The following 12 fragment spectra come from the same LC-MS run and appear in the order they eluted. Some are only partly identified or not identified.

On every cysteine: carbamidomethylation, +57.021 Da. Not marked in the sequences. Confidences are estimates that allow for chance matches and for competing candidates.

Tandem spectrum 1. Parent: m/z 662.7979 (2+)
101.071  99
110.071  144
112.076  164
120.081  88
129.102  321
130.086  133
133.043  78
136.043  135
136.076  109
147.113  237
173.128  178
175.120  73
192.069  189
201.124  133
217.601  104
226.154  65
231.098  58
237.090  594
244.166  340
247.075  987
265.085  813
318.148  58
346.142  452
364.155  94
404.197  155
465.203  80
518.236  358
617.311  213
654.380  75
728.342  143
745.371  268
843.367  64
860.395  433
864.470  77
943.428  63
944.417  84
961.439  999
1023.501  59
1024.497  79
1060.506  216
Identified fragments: {"147.113": "y1", "244.166": "y2", "404.197": "y3", "518.236": "y4", "617.311": "y5", "745.371": "y6", "860.395": "y7", "961.439": "y8", "1060.506": "y9", "265.085": "b2", "364.155": "b3", "465.203": "b4", "129.102": "y1-H2O", "130.086": "y1-NH3", "226.154": "y2-H2O", "728.342": "y6-NH3", "843.367": "y7-NH3", "943.428": "y8-H2O", "944.417": "y8-NH3", "247.075": "b2-H2O", "346.142": "b3-H2O", "136.043": "a1", "237.090": "a2", "173.128": "internal TV-CO", "201.124": "internal TV", "101.071": "immonium Q", "133.043": "immonium C(cam)"}
Peptide call: M(diox)TVTDQVNCPK
Confidence in the match: 85%
Close rivals: none
Molecular formula: C52H89N15O21S2 | Mass error: +1.0 ppm | Taxon: Homo sapiens | Precursor neutral mass: 1323.581 Da | Order taken from the database: M1-T2

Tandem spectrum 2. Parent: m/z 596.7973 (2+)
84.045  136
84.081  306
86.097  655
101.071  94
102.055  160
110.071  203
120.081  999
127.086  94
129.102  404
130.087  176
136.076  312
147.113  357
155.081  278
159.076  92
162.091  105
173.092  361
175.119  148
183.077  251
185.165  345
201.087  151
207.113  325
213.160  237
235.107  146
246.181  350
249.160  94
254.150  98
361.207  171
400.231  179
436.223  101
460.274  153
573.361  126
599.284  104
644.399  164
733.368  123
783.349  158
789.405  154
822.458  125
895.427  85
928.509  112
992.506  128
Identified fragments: {"147.113": "y1", "246.181": "y2", "361.207": "y3", "460.274": "y4", "573.361": "y5", "644.399": "y6", "992.506": "y9", "201.087": "b2", "129.102": "y1-H2O", "130.087": "y1-NH3", "928.509": "y9-CH4SO", "183.077": "b2-H2O", "102.055": "a1", "173.092": "a2", "84.081": "immonium K-NH3", "86.097": "immonium L/I"}
Peptide call: (ac)-SASNM(ox)AIVDVK
Confidence in the match: 85%
Close rivals: none
Molecular formula: C49H85N13O19S | Mass error: -0.4 ppm | Taxon: Homo sapiens | Precursor neutral mass: 1191.580 Da | Order taken from the database: S1-A2, S3-M5

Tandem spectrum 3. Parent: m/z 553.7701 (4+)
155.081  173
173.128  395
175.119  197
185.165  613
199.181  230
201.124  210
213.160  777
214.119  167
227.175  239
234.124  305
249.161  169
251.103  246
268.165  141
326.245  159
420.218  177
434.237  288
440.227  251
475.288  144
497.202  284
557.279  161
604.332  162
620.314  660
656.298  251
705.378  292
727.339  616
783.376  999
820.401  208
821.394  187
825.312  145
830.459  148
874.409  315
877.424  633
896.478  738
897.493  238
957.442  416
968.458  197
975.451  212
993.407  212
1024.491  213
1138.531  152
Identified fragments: {"475.288": "y4", "604.332": "y5", "705.378": "y6", "820.401": "y7", "877.424": "y8", "1024.491": "y9", "1138.531": "y10", "440.227": "b3", "656.298": "b5", "727.339": "b6", "874.409": "b7", "975.451": "b8", "957.442": "b8-H2O"}
Peptide call: (+26)-LYHSEAFTVNFGDTEEAKK
Confidence in the match: 75%
Close rivals: none
Precursor neutral mass: 2211.051 Da

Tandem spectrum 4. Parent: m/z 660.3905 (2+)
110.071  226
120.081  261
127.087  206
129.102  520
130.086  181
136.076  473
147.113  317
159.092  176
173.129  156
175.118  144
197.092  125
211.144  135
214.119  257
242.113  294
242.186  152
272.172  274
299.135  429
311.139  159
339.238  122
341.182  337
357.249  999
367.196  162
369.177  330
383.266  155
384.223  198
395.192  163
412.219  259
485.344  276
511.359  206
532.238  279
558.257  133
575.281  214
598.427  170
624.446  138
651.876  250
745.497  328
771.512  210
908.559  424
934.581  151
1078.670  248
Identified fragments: {"147.113": "y1", "357.249": "y3", "485.344": "y4", "598.427": "y5", "745.497": "y6", "908.559": "y7", "1078.670": "y9", "242.113": "b2", "299.135": "b3", "412.219": "b4", "575.281": "b5", "129.102": "y1-H2O", "130.086": "y1-NH3", "242.186": "y2-H2O", "339.238": "y3-H2O", "395.192": "b4-NH3", "558.257": "b5-NH3", "127.087": "a1", "214.119": "a2", "384.223": "a4", "651.876": "p-NH3++", "211.144": "internal PL", "311.139": "internal YF", "120.081": "immonium F", "136.076": "immonium Y"}
Peptide call: (+26)-QSGLYFIKPLK
Confidence in the match: 90%
Close rivals: none
Mass error: +1.2 ppm | Taxon: Homo sapiens | Precursor neutral mass: 1318.766 Da | Order taken from the database: Q1-S2, P9-L10

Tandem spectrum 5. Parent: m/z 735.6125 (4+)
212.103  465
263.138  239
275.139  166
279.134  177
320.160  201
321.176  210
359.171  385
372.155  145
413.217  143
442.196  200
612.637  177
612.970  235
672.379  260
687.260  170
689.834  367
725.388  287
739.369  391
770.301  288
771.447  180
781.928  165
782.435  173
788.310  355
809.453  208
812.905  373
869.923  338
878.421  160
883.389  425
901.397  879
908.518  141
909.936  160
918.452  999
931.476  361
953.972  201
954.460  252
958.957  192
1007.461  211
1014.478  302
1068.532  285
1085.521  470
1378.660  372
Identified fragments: none
Peptide call: no reliable match
Precursor neutral mass: 2938.421 Da

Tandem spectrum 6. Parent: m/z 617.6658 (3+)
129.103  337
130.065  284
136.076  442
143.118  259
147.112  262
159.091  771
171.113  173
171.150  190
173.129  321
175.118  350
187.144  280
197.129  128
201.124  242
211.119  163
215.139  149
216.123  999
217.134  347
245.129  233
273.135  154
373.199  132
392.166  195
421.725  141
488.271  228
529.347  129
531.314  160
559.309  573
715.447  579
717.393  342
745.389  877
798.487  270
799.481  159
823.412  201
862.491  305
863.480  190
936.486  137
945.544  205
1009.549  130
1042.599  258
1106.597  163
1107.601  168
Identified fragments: {"175.118": "y1", "529.347": "y4", "715.447": "y6", "862.491": "y7", "1009.549": "y8", "1106.597": "y9", "488.271": "b4", "559.309": "b5", "745.389": "b6", "373.199": "b6++", "421.725": "b7++", "798.487": "y7-CH4SO", "1042.599": "y9-CH4SO", "531.314": "a5", "717.393": "a6", "392.166": "internal PFM(ox)", "159.091": "immonium W", "1107.601": "y9 isotope"}
Peptide call: (+26)-ARPHAWPFM(ox)VSLQLR
Confidence in the match: 65%
Close rivals: none
Precursor neutral mass: 1849.976 Da

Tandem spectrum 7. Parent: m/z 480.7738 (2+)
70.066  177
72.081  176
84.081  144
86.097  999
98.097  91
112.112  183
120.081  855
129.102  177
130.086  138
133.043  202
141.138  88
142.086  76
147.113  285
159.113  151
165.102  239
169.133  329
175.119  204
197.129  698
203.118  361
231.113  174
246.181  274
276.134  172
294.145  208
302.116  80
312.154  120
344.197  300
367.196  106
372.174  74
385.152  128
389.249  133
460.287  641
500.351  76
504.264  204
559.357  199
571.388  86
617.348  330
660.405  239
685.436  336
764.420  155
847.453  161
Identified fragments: {"147.113": "y1", "246.181": "y2", "504.264": "y4", "617.348": "y5", "764.420": "y6", "197.129": "b2", "344.197": "b3", "129.102": "y1-H2O", "130.086": "y1-NH3", "112.112": "a1", "169.133": "a2", "372.174": "internal IEE", "72.081": "immonium V", "84.081": "immonium K-NH3", "86.097": "immonium L/I", "120.081": "immonium F"}
Peptide call: (+26)-IGFIEEVK
Confidence in the match: 60%
Close rivals: none
Precursor neutral mass: 959.533 Da

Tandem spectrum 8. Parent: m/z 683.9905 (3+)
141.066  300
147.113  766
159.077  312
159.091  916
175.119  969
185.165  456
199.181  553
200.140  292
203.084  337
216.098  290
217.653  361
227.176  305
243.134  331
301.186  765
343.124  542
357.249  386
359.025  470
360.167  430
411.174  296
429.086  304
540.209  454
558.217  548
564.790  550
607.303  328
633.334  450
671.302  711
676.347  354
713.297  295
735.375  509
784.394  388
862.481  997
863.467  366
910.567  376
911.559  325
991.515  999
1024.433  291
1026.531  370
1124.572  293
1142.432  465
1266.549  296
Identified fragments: {"147.113": "y1", "633.334": "y5", "1024.433": "y8", "1266.549": "y10", "558.217": "b5", "671.302": "b6", "784.394": "b7", "1026.531": "b9", "411.174": "b4-H2O", "540.209": "b5-H2O", "203.084": "a2", "159.091": "immonium W"}
Peptide call: (ac)-MGPTELLIEM(ox)EDWKGDK
Confidence in the match: 40%
Close rivals: none
Precursor neutral mass: 2048.950 Da

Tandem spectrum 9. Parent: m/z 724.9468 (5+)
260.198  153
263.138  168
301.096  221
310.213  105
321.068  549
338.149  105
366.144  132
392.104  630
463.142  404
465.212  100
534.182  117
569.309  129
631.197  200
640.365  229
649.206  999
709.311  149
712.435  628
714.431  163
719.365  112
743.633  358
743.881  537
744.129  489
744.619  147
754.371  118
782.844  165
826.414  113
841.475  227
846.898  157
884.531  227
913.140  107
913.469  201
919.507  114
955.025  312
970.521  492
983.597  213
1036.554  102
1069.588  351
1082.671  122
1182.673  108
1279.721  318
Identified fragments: {"260.198": "y2", "712.435": "y6", "841.475": "y7", "970.521": "y8", "1069.588": "y9", "1182.673": "y10", "1279.721": "y11", "640.365": "y11++", "913.469": "y22+++", "321.068": "b2", "392.104": "b3", "463.142": "b4", "534.182": "b5", "649.206": "b6", "631.197": "b6-H2O", "310.213": "internal PLV"}
Peptide call: CCAAADPHECYAK(ac)VFDEFKPLVEEPQNLIK
Confidence in the match: 20%
Close rivals: CCAAADPHECYAKVFDEFK(ac)PLVEEPQNLIK, 15%
The doubt is over which residue is modified.
Precursor neutral mass: 3619.698 Da

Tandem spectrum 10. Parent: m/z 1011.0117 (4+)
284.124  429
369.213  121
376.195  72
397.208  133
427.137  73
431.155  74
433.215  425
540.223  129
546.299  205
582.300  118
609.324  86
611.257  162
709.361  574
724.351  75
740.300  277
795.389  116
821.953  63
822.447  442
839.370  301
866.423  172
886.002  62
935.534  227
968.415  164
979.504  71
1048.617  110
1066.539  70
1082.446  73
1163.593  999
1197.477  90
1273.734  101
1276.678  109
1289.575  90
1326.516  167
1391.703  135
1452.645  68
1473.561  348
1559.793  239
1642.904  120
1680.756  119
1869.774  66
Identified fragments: {"376.195": "y3", "433.215": "y4", "546.299": "y5", "709.361": "y6", "822.447": "y7", "935.534": "y8", "1048.617": "y9", "1273.734": "y11", "1642.904": "y15", "821.953": "y15++", "886.002": "y16++", "1289.575": "b12", "1452.645": "b13", "1680.756": "b15"}
Peptide call: SSQSLLHSN(deam)GYNYLDWYLQKPGQSPQLLIYLGSNR
Confidence in the match: 60%
Close rivals: SSQSLLHSNGYN(deam)YLDWYLQKPGQSPQLLIYLGSNR, 15%
The doubt is over which residue is modified.
Precursor neutral mass: 4040.018 Da

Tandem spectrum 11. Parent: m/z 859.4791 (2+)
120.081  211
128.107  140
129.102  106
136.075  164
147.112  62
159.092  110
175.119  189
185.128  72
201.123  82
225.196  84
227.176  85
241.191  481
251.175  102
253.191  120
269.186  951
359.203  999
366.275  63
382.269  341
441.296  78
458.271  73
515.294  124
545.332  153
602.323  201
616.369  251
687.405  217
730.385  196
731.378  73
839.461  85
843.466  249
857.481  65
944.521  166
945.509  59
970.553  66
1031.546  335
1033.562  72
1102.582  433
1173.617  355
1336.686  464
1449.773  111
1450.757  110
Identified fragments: {"175.119": "y1", "359.203": "y3", "458.271": "y4", "515.294": "y5", "602.323": "y6", "730.385": "y7", "843.466": "y8", "944.521": "y9", "1031.546": "y10", "1102.582": "y11", "1173.617": "y12", "1336.686": "y13", "1449.773": "y14", "269.186": "b2", "382.269": "b3", "545.332": "b4", "616.369": "b5", "687.405": "b6", "251.175": "b2-H2O", "857.481": "b8-H2O", "970.553": "b9-H2O", "128.107": "a1", "241.191": "a2", "227.176": "internal LI", "136.075": "immonium Y"}
Peptide call: (ac)-LLIYAASTLQSGVPSR
Confidence in the match: 85%
Close rivals: none
Molecular formula: C77H128N20O24 | Mass error: +1.5 ppm | Precursor neutral mass: 1716.944 Da | Order taken from the database: L1-L2, P14-S15

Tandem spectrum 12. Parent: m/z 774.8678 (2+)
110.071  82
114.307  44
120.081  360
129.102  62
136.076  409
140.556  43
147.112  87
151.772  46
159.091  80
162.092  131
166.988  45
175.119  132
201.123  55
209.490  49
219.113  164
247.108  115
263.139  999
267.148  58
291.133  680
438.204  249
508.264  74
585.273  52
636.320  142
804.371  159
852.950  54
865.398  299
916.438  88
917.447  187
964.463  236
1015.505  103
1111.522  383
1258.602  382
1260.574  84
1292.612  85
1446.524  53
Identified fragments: {"175.119": "y1", "508.264": "y3", "636.320": "y4", "865.398": "y6", "964.463": "y7", "1111.522": "y8", "1258.602": "y9", "291.133": "b2", "438.204": "b3", "585.273": "b4", "263.139": "a2", "120.081": "immonium F", "136.076": "immonium Y", "159.091": "immonium W"}
Peptide call: (+26)-TYFFVNDQFWR
Confidence in the match: 70%
Close rivals: none
Precursor neutral mass: 1547.721 Da

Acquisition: The specimen is from Homo sapiens. Human fingertip amputations were treated with a silicone finger cap with a reservoir from which wound fluid was collected at regular intervals during regeneration. Wound fluid proteomes were profiled by gel-based LC-MS/MS to characterize four clinically defined regeneration phases (coagulation, hypergranulation, proliferation, epithelialization). Each wound fluid sample was separated on a gel and cut into several regions that were measured separately. Wound fluid proteins separated by gel; gel regions excised, reduced, alkylated, in-gel trypsin digested; retention time peptide standards spiked; nano-LC with trap column, 90 min gradient; Q Exactive HF data-dependent acquisition, label-free. Recorded for this sample: material: wound fluid; clinical group: fingertip amputation wound; treatment: silicone finger cap. Protein digestion was performed with trypsin. The experiment used Q Exactive HF as its mass spectrometer.